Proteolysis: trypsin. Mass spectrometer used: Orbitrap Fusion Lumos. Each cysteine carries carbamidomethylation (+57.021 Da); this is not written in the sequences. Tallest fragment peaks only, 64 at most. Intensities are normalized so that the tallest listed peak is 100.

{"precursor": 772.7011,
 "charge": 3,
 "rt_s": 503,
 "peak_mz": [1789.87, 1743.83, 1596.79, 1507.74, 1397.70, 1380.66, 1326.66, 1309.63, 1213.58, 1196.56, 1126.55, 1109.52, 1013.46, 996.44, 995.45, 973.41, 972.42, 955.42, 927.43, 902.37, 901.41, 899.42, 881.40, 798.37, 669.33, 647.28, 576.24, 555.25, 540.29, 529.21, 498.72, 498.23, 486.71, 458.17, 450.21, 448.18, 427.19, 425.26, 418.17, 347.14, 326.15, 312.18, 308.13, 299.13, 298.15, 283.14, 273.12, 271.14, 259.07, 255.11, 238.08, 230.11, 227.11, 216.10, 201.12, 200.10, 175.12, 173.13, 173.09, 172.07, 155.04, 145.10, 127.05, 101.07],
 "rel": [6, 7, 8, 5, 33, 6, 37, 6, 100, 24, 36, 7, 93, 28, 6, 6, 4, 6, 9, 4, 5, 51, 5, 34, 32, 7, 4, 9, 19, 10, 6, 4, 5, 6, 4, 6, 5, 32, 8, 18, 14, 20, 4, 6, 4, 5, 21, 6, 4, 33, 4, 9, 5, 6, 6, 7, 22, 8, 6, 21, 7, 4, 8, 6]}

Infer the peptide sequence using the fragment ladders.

Precursor m/z = 772.7011, charge = 3+, neutral mass = 2315.081 Da.

y-ion ladder, read starting at the C-terminus, from H2O plus a proton (19.018):
y1 175.12: +156.10 = R
y2 312.18: +137.06 = H
y3 425.26: +113.08 = L/I
y4 540.29: +115.03 = D
y5 669.33: +129.04 = E
y6 798.37: +129.04 = E
y7 899.42: +101.05 = T
y8 1013.46: +114.04 = N
y9 1126.55: +113.09 = L/I
y10 1213.58: +87.03 = S
y11 1326.66: +113.08 = L/I
y12 1397.70: +71.04 = A
y14 1596.79: +199.09 = maybe A + Q; order not shown
y15 1743.83: +147.04 = M(+15.99)
Step from the last y ion to MH+: 572.26 = residues left unassigned

b series, read from the N-terminus, beginning at a proton (1.007):
b2 172.07: +171.06 = maybe G + N; order not shown
b3 273.12: +101.05 = T

b 273.12 plus y 1743.83 differs from the neutral mass plus two protons by 300.15 = residues left unassigned

Reading, N- to C-terminus: [171.06]T[300.15]M(ox)[199.09]ALSLNTEEDLHR (unresolved stretches are given as masses). Each L may be isoleucine.

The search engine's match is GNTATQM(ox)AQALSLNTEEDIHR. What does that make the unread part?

Gap 171.06 -> GN (171.064)
Gap 300.15 -> ATQ (300.143)
Gap 199.09 -> AQ (199.096)
The whole peptide comes to 2315.081 Da, against 2315.081 measured.

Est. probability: 99%
Fragment matches:
175.12 → y1+
312.18 → y2+
425.26 → y3+
540.29 → y4+
669.33 → y5+
798.37 → y6+
899.42 → y7+
450.21 → y7++
1013.46 → y8+
1126.55 → y9+
1213.58 → y10+
1326.66 → y11+
1397.70 → y12+
1596.79 → y14+
1743.83 → y15+
172.07 → b2+
273.12 → b3+
881.40 → y7-H2O+
995.45 → y8-H2O+
996.44 → y8-NH3+
498.23 → y8-H2O++
498.72 → y8-NH3++
1109.52 → y9-NH3+
1196.56 → y10-NH3+
1309.63 → y11-NH3+
1380.66 → y12-NH3+
1507.74 → y13-H2O+
927.43 → y16-H2O++
155.04 → b2-NH3+
255.11 → b3-H2O+
326.15 → b4-H2O+
427.19 → b5-H2O+
555.25 → b6-H2O+
902.37 → b9-NH3+
972.42 → b10-H2O+
145.10 → int(TA-CO)
173.09 → int(TA)
173.13 → int(LS-CO)
200.10 → int(AQ)
201.12 → int(LS)
216.10 → int(NT)
230.11 → int(TQ)
271.14 → int(AQA)
347.14 → int(QM(ox)A)
418.17 → int(M(ox)AQA)
448.18 → int(ATQM(ox))
101.07 → Q immonium